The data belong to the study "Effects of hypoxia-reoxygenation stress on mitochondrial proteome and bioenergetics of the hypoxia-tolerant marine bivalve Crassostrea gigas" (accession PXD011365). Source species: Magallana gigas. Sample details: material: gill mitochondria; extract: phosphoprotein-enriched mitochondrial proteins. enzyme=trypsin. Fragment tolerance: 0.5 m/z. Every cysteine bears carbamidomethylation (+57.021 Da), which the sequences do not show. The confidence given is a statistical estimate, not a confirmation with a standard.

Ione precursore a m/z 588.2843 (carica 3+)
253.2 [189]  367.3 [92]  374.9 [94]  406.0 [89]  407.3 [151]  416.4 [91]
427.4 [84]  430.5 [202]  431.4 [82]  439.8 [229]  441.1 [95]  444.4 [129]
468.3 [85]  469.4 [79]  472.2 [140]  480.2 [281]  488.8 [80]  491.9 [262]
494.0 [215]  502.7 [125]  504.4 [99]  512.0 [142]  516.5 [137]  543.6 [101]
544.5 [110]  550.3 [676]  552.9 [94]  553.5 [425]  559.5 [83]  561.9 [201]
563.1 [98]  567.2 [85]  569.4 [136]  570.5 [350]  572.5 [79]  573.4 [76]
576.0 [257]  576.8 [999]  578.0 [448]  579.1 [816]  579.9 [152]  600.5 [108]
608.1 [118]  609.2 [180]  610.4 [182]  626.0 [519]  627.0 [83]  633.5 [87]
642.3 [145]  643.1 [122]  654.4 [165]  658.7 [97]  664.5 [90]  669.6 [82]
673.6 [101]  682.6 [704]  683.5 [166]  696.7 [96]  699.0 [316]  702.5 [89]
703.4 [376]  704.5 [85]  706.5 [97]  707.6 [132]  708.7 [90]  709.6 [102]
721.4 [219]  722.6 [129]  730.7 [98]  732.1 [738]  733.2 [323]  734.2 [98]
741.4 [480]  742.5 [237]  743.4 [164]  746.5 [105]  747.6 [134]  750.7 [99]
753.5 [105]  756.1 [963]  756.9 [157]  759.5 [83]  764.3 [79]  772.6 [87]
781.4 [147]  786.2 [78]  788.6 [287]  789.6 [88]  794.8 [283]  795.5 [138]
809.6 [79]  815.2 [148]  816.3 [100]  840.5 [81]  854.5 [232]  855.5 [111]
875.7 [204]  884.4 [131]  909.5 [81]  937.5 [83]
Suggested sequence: DHNIEGDKLSWSAYK
How sure: 99%
Chemical formula: C78H115N21O26 | Calculated monoisotopic mass: 1761.8322 Da | Mass error: -0.6 ppm | Explained intensity: 25% | Cleavages seen: 10 of 14 | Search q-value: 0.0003 | Protein match: Reticulocalbin-3 (CGI_10008850, K1PH89) | Position in protein: 132-146 | Organism: Magallana gigas | Precursor neutral mass: 1761.831 Da | Stretches of unproven order: G6-D7, S12-K15
Annotation:
y13++	756.1
y14+++	550.3
y6	741.4
y12++	699.0
b4	480.2
y8++	491.9
y6 isotope	742.5
y7	854.5
b2	253.2
b5	609.2
y5	654.4
b7	781.4
y11++	642.3
b9++	512.0
y7 isotope	855.5
y4	468.3
b8	909.5
b7-NH3	764.3